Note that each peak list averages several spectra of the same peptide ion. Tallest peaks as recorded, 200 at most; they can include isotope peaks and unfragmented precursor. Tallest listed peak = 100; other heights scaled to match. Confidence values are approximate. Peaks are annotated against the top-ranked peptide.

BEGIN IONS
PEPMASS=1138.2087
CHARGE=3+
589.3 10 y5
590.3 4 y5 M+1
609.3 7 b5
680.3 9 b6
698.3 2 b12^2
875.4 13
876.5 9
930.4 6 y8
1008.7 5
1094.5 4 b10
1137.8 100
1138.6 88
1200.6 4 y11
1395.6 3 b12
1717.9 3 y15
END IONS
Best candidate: HNDELAALETWDN(deam)GKPYEQAAQIEVPM(ox)VAR, probability 80%

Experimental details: Species: Zea mays. Fragmentation type: HCD. Fragments were measured at unit resolution, so match them within 0.5 m/z.